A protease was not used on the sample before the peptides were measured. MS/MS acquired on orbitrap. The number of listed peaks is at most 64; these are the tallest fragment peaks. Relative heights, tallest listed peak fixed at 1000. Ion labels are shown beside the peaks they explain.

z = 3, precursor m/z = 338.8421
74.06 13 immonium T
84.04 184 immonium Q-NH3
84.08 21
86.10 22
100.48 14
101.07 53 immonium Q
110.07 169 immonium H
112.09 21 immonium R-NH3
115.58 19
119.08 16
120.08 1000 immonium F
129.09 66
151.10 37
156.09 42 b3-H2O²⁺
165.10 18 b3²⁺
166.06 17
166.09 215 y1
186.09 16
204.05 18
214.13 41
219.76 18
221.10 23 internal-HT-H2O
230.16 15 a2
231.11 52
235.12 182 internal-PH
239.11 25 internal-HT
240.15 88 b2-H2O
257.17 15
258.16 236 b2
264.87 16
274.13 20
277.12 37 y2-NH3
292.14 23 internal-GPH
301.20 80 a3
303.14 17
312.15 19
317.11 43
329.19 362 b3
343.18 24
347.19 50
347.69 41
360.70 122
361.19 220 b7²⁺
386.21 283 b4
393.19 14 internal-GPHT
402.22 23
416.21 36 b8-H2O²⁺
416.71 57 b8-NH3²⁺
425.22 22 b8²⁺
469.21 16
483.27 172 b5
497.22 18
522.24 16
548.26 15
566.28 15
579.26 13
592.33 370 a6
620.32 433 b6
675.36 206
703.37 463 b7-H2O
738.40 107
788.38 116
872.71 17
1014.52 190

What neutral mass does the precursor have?
With 1.00728 as the proton mass, (m/z − 1.00728) × 3 = 1013.504 Da.

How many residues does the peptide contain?
A total of 9 residues.

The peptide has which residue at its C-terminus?
Phenylalanine, symbol F.

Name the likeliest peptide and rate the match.
RTAGPHTQF
Confidence: near certain, 99%

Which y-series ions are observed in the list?
y1.